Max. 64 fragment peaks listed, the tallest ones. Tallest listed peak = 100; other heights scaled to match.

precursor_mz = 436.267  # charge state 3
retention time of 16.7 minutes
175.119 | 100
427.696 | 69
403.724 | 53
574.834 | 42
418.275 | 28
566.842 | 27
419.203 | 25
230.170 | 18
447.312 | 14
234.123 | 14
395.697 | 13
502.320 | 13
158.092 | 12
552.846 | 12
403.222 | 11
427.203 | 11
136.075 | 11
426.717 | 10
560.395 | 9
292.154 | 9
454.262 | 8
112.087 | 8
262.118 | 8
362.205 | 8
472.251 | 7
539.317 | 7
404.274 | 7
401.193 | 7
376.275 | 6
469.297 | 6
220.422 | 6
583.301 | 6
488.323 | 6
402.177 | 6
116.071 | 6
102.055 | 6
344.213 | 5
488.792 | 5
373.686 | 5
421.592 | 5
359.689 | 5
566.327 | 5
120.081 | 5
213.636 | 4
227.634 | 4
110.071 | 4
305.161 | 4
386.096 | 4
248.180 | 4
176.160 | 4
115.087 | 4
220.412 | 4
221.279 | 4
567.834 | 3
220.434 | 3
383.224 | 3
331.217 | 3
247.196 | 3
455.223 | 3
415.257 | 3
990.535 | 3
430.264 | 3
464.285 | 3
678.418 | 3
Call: (+229.16)-TFK(+229.16)PAER (0.98)
Modified residues: a TMT 6/10/11-plex tag on the N-terminus and a TMT 6/10/11-plex tag on K3
Theoretical neutral mass: 1305.7811 Da
Matched intensity: 34%
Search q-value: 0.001
Measured neutral mass: 1305.779 Da
Order not fixed by the main ion series: P4-A5
Marked peaks: {"102.055": "Imm-E", "112.087": "Imm-R-NH3", "120.081": "Imm-F", "158.092": "y1-NH3", "175.119": "y1", "230.170": "intact tag", "331.217": "b1", "415.257": "y5++", "418.275": "b3++", "430.264": "parent-H2O+++", "455.223": "y4-NH3", "472.251": "y4", "488.792": "y6++", "502.320": "b5++", "566.842": "b6++"}

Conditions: Sample source (organism): Oceanidesulfovibrio marinus. A sulfate-reducing bacterium isolated from deep-sea cold seep sediment was grown in sulfate-reducing medium with different added sulfur sources (sulfate, thiosulfate, sulfite, sulfide) or incubated in situ at a cold seep versus the laboratory, and its proteome was compared by TMT-labelled quantitative proteomics. The runs are high-pH reverse-phase fractions of a pooled TMT-labelled peptide mixture. Experimental condition: run type: fraction series; strain: CS1; material: cells. The digest was prepared with trypsin. How were the spectra acquired? On Q Exactive Plus, using HCD.